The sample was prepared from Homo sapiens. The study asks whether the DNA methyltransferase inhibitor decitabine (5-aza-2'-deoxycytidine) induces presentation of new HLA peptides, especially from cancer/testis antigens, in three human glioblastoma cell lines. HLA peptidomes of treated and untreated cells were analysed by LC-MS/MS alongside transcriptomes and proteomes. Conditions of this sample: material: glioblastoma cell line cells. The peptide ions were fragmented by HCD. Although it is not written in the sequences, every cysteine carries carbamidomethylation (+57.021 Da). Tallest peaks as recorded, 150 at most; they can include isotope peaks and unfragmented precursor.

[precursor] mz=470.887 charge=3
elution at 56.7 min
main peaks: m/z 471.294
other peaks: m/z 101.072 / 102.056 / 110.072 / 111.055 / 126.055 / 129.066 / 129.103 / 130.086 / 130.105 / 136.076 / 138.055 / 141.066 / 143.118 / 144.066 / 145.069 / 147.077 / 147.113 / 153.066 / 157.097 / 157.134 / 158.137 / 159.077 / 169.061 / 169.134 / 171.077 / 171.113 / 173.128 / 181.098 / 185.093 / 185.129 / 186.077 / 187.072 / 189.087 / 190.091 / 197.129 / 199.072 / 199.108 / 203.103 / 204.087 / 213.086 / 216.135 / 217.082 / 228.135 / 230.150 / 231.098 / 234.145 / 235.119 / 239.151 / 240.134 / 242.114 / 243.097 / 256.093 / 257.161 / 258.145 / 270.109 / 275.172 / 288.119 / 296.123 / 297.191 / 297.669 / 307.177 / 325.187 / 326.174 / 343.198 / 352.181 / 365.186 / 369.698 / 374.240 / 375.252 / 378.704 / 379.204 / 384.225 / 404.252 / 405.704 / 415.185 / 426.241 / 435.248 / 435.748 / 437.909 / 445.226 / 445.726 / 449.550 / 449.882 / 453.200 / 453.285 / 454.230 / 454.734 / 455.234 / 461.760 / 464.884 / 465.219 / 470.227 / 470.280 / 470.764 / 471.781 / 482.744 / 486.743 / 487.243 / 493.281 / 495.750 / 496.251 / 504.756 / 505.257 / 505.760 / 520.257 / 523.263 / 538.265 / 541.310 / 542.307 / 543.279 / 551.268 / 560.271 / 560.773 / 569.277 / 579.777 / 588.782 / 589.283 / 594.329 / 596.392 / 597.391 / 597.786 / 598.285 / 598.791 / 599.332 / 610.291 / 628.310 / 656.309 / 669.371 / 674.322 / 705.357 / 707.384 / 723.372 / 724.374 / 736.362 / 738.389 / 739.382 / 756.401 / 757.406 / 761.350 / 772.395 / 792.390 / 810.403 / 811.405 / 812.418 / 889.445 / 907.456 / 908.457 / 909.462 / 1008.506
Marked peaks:
ion	m/z
y1	147.113
y2	234.145
y3	365.186
y4	493.281
y5	594.329
y5(2+)	297.669
y6	723.372
y7	810.403
y7(2+)	405.704
y8	907.456
y8(2+)	454.230
y9	1008.506
y9(2+)	504.756
y10(2+)	569.277
y11(2+)	597.786
b2	217.082
y1-18	129.103
y1-17	130.086
y2-18	216.135
y6-18	705.357
y7-18	792.390
y8-18	889.445
y8-18(2+)	445.226
y9-18(2+)	495.750
y10-18(2+)	560.271
y11-18(2+)	588.782
b2-18	199.072
b3-18	256.093
a2	189.087
p-18(3+)	464.884
int(TGE-18)	270.109
int(TGE)	288.119
int(ETPS)	415.185
int(PSETK)	543.279
int(PSETKM)	674.322
Imm-E	102.056
y1-18 isotope	130.105
a2 isotope	190.091
y8-18(2+) isotope	445.726
y8(2+) isotope	454.734
y8(2+) 2nd isotope	455.234
p-18(3+) isotope	465.219
y9-18(2+) isotope	496.251
y9(2+) isotope	505.257
y9(2+) 2nd isotope	505.760
y10-18(2+) isotope	560.773
y11-18(2+) isotope	589.283
y11(2+) isotope	598.285
y11(2+) 2nd isotope	598.791
y6 isotope	724.374
y7 isotope	811.405
y8 isotope	908.457
y8 2nd isotope	909.462
What it could be:
1. DTGETPSETKMSK (very high, 99%)
Modified residues: none
Chemical formula: C56H95N15O25S
From protein: CCR4-NOT transcription complex subunit 11 (CNOT11, Q9UKZ1)
Protein positions: 498-510
Organism: Homo sapiens
Precursor neutral mass: 1409.639 Da